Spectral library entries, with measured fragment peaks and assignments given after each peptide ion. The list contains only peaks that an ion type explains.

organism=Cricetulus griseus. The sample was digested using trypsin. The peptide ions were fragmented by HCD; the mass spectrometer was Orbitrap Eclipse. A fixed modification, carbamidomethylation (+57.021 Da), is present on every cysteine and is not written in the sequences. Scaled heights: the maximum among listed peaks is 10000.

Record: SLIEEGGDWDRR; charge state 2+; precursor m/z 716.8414
173.128 [4769][a2]  175.119 [6231][y1]  201.123 [7861][b2]  313.209 [1957][y2-H2O]  314.204 [3469][b3]
331.219 [10000][y2]  431.199 [4325][y7++]  443.248 [1875][b4]  495.723 [5207][y8++]  614.308 [1849][y4-H2O]
616.787 [2159][y10++]  632.320 [7087][y4]  707.845 [2998][p-H2O++]  708.332 [3221][p-NH3++]  801.360 [2350][b8]
844.370 [3466][y7-NH3]  973.426 [3615][y8-NH3]  1102.470 [5298][b10]  1119.491 [1793][y9]  1215.535 [1413][y10-NH3]
1258.570 [1954][b11]
P(correct): 0.99